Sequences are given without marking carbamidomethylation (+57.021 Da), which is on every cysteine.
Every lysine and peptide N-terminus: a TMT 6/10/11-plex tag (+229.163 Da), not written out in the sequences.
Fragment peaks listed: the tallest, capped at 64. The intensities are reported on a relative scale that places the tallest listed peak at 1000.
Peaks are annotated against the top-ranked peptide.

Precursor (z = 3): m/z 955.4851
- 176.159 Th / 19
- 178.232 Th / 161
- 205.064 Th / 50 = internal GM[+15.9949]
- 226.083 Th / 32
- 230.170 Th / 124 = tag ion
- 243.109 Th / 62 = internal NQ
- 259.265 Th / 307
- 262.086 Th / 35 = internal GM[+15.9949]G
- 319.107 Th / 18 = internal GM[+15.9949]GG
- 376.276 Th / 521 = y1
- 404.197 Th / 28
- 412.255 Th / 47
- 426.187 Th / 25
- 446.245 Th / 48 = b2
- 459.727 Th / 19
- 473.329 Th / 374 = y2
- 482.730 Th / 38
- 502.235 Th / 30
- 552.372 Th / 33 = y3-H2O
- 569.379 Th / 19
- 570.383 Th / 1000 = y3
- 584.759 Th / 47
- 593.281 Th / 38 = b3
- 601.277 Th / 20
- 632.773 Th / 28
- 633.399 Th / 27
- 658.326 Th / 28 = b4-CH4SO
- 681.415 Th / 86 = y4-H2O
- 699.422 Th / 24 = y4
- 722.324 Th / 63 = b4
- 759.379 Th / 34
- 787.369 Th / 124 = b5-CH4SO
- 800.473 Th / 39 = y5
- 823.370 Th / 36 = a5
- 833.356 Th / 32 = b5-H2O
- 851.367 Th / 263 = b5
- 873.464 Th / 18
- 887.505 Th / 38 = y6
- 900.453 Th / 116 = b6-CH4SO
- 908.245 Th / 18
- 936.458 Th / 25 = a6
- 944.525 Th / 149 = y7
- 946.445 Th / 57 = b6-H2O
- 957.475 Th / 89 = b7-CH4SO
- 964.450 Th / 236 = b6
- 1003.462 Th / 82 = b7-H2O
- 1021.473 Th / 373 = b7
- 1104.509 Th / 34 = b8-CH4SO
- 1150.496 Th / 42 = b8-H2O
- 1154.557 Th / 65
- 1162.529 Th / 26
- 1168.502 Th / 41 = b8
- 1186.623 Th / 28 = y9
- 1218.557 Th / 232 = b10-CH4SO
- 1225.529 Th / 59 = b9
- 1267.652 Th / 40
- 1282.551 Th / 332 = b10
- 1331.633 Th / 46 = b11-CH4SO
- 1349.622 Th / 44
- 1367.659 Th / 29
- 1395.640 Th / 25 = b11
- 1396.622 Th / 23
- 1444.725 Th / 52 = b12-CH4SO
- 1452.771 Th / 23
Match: SEM[+15.9949]EELGM[+15.9949]GGILAVNQGSTEPPK (confidence 99%)
Matched intensity: 81%
Source protein: Probable cytosol aminopeptidase (pepA, O32106)
Location: 218-240
Organism: Bacillus subtilis
Measured neutral mass: 2863.433 Da
Residues whose order the peaks leave open: S1-E2, L12-V14, N15-Q16

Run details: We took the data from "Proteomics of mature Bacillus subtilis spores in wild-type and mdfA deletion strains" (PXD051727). This one is from Bacillus subtilis PY79. Digest: trypsin. Measurements were performed with Orbitrap Fusion as the instrument.